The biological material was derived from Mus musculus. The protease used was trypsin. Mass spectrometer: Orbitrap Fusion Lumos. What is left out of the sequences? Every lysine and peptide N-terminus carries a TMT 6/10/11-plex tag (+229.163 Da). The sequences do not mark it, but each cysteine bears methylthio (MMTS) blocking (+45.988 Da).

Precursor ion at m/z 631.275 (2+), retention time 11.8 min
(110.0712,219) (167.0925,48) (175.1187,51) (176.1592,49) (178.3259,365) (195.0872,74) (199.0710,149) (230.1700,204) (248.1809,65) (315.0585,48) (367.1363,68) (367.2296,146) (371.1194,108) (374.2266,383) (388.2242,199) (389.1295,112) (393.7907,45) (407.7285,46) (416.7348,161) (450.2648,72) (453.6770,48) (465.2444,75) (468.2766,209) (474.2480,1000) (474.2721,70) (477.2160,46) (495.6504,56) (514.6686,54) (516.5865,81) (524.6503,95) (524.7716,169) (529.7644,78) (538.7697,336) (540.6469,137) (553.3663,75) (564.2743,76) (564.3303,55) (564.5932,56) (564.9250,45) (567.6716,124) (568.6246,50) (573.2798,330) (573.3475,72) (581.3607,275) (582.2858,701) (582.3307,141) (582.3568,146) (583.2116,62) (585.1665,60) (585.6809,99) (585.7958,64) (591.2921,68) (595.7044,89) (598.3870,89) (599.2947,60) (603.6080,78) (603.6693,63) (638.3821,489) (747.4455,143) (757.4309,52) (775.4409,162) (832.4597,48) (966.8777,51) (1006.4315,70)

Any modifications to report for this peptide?
Yes, modified as follows: phosphorylation on S9.

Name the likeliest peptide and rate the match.
HTLGHGDES[+79.9663]
Reliability: secure
Other candidates: none in contention

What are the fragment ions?
H immonium = 110.0712, GH-CO internal = 167.0925, GH internal = 195.0872, intact tag = 230.1700, y2+ = 315.0585, GHGD internal = 367.1363, b1+ = 367.2296, b5++ = 388.2242, y4-H3PO4+ = 389.1295, b6-H2O++ = 407.7285, b6++ = 416.7348, b2-H2O+ = 450.2648, b7-H2O++ = 465.2444, b2+ = 468.2766, b7++ = 474.2480, b8-H2O++ = 529.7644, b8++ = 538.7697, a3+ = 553.3663, b3+ = 581.3607, parent-H3PO4++ = 582.2858, y6-H3PO4+ = 583.2116, b4+ = 638.3821, a5+ = 747.4455, b5-H2O+ = 757.4309, b5+ = 775.4409, b6+ = 832.4597

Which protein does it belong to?
Ferritin heavy chain (Fth1, P09528), residues 174 to 182.

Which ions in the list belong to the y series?
y2.

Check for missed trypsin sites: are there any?
Zero missed sites.